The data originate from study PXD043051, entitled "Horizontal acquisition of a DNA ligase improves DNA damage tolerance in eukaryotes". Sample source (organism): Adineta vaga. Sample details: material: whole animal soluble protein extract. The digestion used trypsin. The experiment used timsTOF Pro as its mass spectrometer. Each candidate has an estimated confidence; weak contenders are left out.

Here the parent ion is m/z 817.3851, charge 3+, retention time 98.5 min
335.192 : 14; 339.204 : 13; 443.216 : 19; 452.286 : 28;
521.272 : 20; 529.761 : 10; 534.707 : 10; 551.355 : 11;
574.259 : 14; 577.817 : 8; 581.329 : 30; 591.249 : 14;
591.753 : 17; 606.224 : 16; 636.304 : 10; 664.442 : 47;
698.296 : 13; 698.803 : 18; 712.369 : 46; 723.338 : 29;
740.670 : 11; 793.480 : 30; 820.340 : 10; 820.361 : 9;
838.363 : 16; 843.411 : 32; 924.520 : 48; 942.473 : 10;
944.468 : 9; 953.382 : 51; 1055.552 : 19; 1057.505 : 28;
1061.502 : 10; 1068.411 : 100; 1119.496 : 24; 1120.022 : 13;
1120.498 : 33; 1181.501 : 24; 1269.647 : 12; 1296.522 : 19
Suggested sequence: LVPQLLEMMVDLDDDSDWSTK
Est. probability: 99%
Modifications: none
Molecular formula: C106H168N24O38S2
Calculated monoisotopic mass: 2449.1393 Da
Error: -2.4 ppm
Backbone bonds with an ion: 15 of 20
Order not fixed by the main ion series: L1-V2, P3-L5, S19-K21
Interpreted peaks: 335.192 (y3+) | 521.272 (y4+) | 636.304 (y5+) | 723.338 (y6+) | 838.363 (y7+) | 953.382 (y8+) | 1068.411 (y9+) | 534.707 (y9++) | 1181.501 (y10+) | 591.249 (y10++) | 1296.522 (y11+) | 698.296 (y12++) | 1119.496 (y19++) | 551.355 (b5+) | 664.442 (b6+) | 793.480 (b7+) | 924.520 (b8+) | 1055.552 (b9+) | 1269.647 (b11+) | 820.340 (y7-H2O+) | 339.204 (internal PQL) | 443.216 (internal VDLD) | 452.286 (internal PQLL) | 581.329 (internal PQLLE) | 712.369 (internal PQLLEM) | 591.753 (y10++ iso1) | 698.803 (y12++ iso1)